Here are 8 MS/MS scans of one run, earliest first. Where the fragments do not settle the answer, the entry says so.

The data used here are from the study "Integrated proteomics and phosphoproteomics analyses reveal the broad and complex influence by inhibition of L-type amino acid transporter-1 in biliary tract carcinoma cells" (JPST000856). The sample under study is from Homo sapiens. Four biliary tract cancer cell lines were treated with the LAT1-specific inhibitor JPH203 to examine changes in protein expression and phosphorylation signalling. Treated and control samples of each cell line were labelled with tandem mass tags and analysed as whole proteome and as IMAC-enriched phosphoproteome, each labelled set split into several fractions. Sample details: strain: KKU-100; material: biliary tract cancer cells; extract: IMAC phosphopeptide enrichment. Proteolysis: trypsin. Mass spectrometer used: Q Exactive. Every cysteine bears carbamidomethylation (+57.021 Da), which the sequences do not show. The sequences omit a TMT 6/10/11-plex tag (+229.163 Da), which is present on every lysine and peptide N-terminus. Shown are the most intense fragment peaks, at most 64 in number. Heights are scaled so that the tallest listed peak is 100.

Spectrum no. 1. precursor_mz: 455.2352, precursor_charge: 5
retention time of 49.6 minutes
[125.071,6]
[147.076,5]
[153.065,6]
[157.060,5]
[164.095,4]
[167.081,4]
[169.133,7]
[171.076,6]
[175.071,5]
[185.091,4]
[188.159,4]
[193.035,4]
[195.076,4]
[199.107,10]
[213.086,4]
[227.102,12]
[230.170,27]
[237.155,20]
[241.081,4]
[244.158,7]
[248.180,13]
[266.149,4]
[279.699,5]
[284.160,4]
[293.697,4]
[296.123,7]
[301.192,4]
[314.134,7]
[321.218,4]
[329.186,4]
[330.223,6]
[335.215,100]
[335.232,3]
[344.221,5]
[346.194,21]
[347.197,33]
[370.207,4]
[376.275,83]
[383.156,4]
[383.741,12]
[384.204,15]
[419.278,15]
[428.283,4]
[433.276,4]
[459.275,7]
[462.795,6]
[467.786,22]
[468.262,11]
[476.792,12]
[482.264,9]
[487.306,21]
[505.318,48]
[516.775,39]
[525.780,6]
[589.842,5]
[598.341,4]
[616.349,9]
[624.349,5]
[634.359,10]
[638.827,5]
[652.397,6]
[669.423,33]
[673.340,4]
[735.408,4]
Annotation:
- 376.275: y1
- 505.318: y2
- 634.359: y3
- 735.408: y4
- 237.155: b2(2+)
- 293.697: b3(2+)
- 384.204: b4(2+)
- 482.264: b6(2+)
- 525.780: b7(2+)
- 638.827: b9(2+)
- 487.306: y2-H2O
- 244.158: y2-H2O(2+)
- 616.349: y3-H2O
- 669.423: b4-H3PO4
- 335.215: b4-H3PO4(2+)
- 383.741: b5-H3PO4(2+)
- 433.276: b6-H3PO4(2+)
- 476.792: b7-H3PO4(2+)
- 516.775: b7-H2O(2+)
- 589.842: b9-H3PO4(2+)
- 673.340: b10-H2O(2+)
- 147.076: int SS-CO
- 157.060: int SS-H2O
- 167.081: int SP-H2O
- 175.071: int SS
- 185.091: int SP
- 199.107: int PE-CO
- 227.102: int PE
- 266.149: int PVS-H2O
- 284.160: int PVS
- 296.123: int SPE-H2O
- 314.134: int SPE
- 230.170: tag ion
Leading candidate: SRLT(ph)PVSPESSSTEEK
Certainty: near certain, 98%
Calculated monoisotopic mass: 2271.1401 Da | Cleavages seen: 10 of 15 | Protein match: Sequestosome-1 (SQSTM1, Q13501)

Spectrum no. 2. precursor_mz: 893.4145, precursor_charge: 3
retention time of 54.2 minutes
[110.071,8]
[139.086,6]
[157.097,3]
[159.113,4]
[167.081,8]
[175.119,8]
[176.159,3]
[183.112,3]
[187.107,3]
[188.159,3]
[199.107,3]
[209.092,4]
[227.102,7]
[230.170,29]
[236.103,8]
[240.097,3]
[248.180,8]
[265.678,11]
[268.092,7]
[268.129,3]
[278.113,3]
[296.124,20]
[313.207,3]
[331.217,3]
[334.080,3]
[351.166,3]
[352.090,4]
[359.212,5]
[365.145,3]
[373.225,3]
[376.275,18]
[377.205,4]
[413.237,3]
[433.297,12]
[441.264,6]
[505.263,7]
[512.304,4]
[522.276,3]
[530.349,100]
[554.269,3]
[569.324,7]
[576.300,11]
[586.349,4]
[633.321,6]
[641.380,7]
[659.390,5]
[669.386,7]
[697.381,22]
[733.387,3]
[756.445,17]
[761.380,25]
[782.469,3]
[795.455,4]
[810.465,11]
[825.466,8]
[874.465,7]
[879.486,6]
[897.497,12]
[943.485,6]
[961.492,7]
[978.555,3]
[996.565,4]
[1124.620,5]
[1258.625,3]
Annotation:
- 376.275: y1
- 433.297: y2
- 530.349: y3
- 265.678: y3(2+)
- 659.390: y4
- 756.445: y5
- 554.269: y8(2+)
- 377.205: b1
- 505.263: b2
- 576.300: b3
- 633.321: b4
- 761.380: b5
- 874.465: b6
- 961.492: b7
- 641.380: y4-H2O
- 825.466: y6-H3PO4
- 413.237: y6-H3PO4(2+)
- 441.264: b2-CH4SO
- 512.304: b3-CH4SO
- 569.324: b4-CH4SO
- 697.381: b5-CH4SO
- 810.465: b6-CH4SO
- 897.497: b7-CH4SO
- 943.485: b7-H2O
- 996.565: b8-CH4SO
- 1124.620: b9-CH4SO
- 1258.625: b10-NH3
- 733.387: a5
- 159.113: int SV-CO
- 187.107: int SV
- 199.107: int EP-CO
- 209.092: int EP-H2O
- 227.102: int EP
- 334.080: int PSS(ph)-H2O
- 352.090: int PSS(ph)
- 230.170: tag ion
Leading candidate: M(ox)QAGQISVQSS(ph)EPSS(ph)PEPGK
Certainty: toss-up, 50%
Could also be: M(ox)QAGQISVQS(ph)SEPSS(ph)PEPGK (long shot, 25%); M(ox)QAGQISVQSSEPS(ph)S(ph)PEPGK (long shot, 15%)
Same sequence; the site is what is uncertain.
Protein match: Zinc finger E-box-binding homeobox 1 (ZEB1, P37275)

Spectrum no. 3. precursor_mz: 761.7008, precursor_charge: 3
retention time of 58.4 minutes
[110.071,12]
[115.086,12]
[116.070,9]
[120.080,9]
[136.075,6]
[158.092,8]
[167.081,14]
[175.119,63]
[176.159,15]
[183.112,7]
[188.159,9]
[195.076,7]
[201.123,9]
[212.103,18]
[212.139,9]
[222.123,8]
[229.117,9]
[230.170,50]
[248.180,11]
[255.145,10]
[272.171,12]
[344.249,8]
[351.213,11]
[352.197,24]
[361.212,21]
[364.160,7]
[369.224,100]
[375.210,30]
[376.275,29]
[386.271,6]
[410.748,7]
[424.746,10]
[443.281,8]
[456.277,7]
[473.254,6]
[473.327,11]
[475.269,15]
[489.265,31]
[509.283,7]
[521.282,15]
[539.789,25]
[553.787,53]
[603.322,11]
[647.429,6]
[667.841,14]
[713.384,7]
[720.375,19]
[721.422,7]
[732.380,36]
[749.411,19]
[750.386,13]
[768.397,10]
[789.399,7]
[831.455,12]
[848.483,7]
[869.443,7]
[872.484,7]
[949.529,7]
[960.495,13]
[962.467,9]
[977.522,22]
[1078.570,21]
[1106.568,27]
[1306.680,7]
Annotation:
- 175.119: y1
- 272.171: y2
- 369.224: y3
- 386.271: b1
- 749.411: b4
- 375.210: b4(2+)
- 848.483: b5
- 424.746: b5(2+)
- 977.522: b6
- 489.265: b6(2+)
- 1106.568: b7
- 553.787: b7(2+)
- 603.322: b8(2+)
- 667.841: b9(2+)
- 158.092: y1-NH3
- 255.145: y2-NH3
- 351.213: y3-H2O
- 352.197: y3-NH3
- 750.386: y7-H3PO4
- 456.277: b2-NH3
- 732.380: b4-NH3
- 831.455: b5-NH3
- 960.495: b6-NH3
- 721.422: a4
- 949.529: a6
- 1078.570: a7
- 201.123: int EV-CO
- 212.103: int PN
- 229.117: int EV
- 120.080: immonium F
- 230.170: tag ion
Leading candidate: RSFEVEEVETPNST(ph)PPR
Certainty: toss-up, 45%
Could also be: RSFEVEEVET(ph)PNSTPPR (toss-up, 45%); RSFEVEEVETPNS(ph)TPPR (long shot, 10%)
Same sequence; the site is what is uncertain.
Protein match: Septin-9 (SEPTIN9, Q9UHD8)

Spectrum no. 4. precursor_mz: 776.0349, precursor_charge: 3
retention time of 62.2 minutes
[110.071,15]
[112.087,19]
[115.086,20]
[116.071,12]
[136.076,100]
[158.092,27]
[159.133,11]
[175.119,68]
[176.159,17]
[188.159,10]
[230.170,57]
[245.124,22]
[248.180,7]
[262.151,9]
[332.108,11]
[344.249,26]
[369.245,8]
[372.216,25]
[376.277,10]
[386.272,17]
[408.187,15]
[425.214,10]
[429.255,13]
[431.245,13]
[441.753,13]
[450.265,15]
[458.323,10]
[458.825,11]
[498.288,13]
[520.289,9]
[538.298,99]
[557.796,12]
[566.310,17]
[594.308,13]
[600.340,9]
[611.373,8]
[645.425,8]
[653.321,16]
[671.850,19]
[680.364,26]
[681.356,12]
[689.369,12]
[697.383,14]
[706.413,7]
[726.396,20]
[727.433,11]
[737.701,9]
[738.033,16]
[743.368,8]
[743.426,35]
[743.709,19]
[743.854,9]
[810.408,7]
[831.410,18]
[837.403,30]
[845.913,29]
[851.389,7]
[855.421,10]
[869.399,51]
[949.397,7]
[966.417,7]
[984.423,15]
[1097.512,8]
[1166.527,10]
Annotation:
- 175.119: y1
- 262.151: y2
- 425.214: y3
- 538.298: y4
- 653.321: y5
- 869.399: y7
- 984.423: y8
- 1097.512: y9
- 386.272: b1
- 743.426: b4
- 372.216: b4(2+)
- 450.265: b5(2+)
- 158.092: y1-NH3
- 245.124: y2-NH3
- 408.187: y3-NH3
- 520.289: y4-H2O
- 851.389: y7-H2O
- 966.417: y8-H2O
- 1166.527: y10-H3PO4
- 498.288: b2-NH3
- 611.373: b3-NH3
- 726.396: b4-NH3
- 441.753: b5-NH3(2+)
- 566.310: b7-H3PO4(2+)
- 680.364: b9-H3PO4(2+)
- 845.913: b12-H3PO4(2+)
- 743.368: p-H3PO4(3+)
- 332.108: int DSE
- 112.087: immonium R-NH3
- 136.076: immonium Y
- 230.170: tag ion
Leading candidate: RELDRYS(ph)LDSEDLYSR
Certainty: near certain, 99%
Calculated monoisotopic mass: 2325.0841 Da | Cleavages seen: 11 of 15 | Protein match: SH3 and multiple ankyrin repeat domains protein 2 (SHANK2, Q9UPX8)

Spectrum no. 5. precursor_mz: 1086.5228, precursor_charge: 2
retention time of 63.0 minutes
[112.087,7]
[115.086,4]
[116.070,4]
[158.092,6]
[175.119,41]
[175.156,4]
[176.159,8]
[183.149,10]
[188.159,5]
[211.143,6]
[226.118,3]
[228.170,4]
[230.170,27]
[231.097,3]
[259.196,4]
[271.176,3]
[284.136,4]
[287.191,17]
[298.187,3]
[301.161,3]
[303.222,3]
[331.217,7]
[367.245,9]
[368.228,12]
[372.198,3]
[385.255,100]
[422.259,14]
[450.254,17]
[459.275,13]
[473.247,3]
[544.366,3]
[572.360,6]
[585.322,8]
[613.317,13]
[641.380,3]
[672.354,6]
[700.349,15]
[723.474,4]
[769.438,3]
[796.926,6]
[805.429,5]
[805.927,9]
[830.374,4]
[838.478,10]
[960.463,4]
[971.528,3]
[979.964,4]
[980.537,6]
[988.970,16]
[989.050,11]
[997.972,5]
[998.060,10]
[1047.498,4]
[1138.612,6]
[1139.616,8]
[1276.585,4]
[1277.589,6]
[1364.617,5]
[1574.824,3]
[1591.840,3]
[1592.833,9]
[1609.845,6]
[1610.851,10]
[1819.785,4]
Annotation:
- 175.119: y1
- 385.255: y3
- 838.478: y7
- 331.217: b1
- 459.275: b2
- 572.360: b3
- 158.092: y1-NH3
- 271.176: y2-NH3
- 367.245: y3-H2O
- 368.228: y3-NH3
- 641.380: b4-H3PO4
- 769.438: b5-H3PO4
- 303.222: a1
- 544.366: a3
- 301.161: int GRS
- 112.087: immonium R-NH3
- 230.170: tag ion
Leading candidate: TQLS(ph)QGRSS(ph)PQLDPLR
Certainty: toss-up, 60%
Could also be: TQLSQGRS(ph)S(ph)PQLDPLR (long shot, 20%); TQLS(ph)QGRS(ph)SPQLDPLR (long shot, 15%)
Same sequence; the site is what is uncertain.
Protein match: Protein LSM14 homolog A (LSM14A, Q8ND56)

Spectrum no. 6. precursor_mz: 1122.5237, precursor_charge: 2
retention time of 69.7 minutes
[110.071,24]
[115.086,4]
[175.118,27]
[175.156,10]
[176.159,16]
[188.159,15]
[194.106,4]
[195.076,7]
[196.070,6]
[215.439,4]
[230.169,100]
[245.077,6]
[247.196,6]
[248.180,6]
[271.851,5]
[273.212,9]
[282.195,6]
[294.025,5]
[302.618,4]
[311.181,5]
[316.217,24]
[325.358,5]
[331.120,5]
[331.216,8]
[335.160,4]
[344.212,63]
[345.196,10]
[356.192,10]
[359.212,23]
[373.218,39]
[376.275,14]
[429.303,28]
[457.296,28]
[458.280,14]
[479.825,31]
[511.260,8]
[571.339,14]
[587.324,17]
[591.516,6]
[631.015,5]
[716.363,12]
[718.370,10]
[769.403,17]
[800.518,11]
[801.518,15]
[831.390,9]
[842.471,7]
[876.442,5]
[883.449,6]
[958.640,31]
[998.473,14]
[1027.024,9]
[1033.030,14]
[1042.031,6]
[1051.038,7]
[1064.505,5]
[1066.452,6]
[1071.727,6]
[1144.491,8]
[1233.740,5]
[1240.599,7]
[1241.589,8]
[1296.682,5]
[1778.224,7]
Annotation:
- 175.118: y1
- 373.218: y3
- 344.212: b1
- 457.296: b2
- 571.339: b3
- 718.370: b4
- 356.192: y3-NH3
- 842.471: y8-H3PO4
- 769.403: b5-CH4SO
- 883.449: b6-CH4SO
- 998.473: b7-CH4SO
- 1240.599: b9-CH4SO
- 316.217: a1
- 429.303: a2
- 230.169: tag ion
Leading candidate: NINM(ox)DNDLEVLTSS(ph)PTR
Certainty: likely, 75%
Could also be: NINM(ox)DNDLEVLT(ph)SSPTR (long shot, 5%); NINM(ox)DNDLEVLTS(ph)SPTR (long shot, 5%)
Same sequence; the site is what is uncertain.
Protein match: Ubiquitin carboxyl-terminal hydrolase 16 (USP16, Q9Y5T5)

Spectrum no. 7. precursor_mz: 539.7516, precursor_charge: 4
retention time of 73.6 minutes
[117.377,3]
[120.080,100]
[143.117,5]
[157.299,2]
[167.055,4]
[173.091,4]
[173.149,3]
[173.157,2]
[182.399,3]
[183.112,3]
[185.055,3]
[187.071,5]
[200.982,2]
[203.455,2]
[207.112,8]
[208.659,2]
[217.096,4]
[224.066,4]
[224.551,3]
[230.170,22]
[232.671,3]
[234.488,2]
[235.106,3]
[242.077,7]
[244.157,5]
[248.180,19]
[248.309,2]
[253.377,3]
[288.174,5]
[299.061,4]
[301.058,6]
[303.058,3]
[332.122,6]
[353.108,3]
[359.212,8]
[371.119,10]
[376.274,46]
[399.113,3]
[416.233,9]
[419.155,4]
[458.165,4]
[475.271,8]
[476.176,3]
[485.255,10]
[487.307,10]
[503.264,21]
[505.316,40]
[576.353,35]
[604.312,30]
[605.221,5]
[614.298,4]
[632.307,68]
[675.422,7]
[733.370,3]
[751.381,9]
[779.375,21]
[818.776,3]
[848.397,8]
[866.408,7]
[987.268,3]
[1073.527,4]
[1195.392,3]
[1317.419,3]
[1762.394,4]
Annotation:
- 376.274: y1
- 505.316: y2
- 576.353: y3
- 675.422: y4
- 359.212: b1
- 416.233: b2
- 503.264: b3
- 632.307: b4
- 779.375: b5
- 866.408: b6
- 487.307: y2-H2O
- 244.157: y2-H2O(2+)
- 485.255: b3-H2O
- 614.298: b4-H2O
- 848.397: b6-H2O
- 475.271: a3
- 604.312: a4
- 751.381: a5
- 187.071: int GE
- 207.112: int FS-CO
- 217.096: int FS-H2O
- 235.106: int FS
- 120.080: immonium F
- 230.170: tag ion
Leading candidate: EGSEFSFS(ph)DGEVAEK
Certainty: very likely, 95%
Calculated monoisotopic mass: 2154.9764 Da | Cleavages seen: 10 of 14 | Protein match: Serine/threonine-protein kinase RIO2 (RIOK2, Q9BVS4)

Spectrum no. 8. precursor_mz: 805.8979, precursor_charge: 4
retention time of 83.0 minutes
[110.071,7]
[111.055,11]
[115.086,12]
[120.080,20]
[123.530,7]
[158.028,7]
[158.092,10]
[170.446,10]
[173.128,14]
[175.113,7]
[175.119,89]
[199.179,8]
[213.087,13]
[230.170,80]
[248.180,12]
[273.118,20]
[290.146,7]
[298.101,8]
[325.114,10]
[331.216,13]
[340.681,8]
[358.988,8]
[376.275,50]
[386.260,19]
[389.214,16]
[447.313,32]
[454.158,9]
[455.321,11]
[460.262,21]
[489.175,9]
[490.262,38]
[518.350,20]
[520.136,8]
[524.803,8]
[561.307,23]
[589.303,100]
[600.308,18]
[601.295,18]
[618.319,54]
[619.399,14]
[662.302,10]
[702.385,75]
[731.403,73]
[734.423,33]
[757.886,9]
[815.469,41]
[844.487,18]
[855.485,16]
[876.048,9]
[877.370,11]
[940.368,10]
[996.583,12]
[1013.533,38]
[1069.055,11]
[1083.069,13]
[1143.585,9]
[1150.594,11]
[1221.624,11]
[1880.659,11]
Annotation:
- 175.119: y1
- 290.146: y2
- 389.214: y3
- 490.262: y4
- 618.319: y5
- 731.403: y6
- 844.487: y7
- 331.216: b1
- 460.262: b2
- 589.303: b3
- 702.385: b4
- 815.469: b5
- 158.092: y1-NH3
- 273.118: y2-NH3
- 600.308: y5-H2O
- 601.295: y5-NH3
- 1013.533: b7-H3PO4
- 734.423: b9-H3PO4(2+)
- 855.485: b11-H3PO4(2+)
- 561.307: a3
- 455.321: int PK
- 230.170: tag ion
Leading candidate: TEELIES(ph)PKLES(ph)SEGEIIQTVDR
Certainty: toss-up, 50%
Could also be: TEELIES(ph)PKLESS(ph)EGEIIQTVDR (toss-up, 45%)
Same sequence; the site is what is uncertain.
Protein match: Protein SCAF11 (SCAF11, Q99590)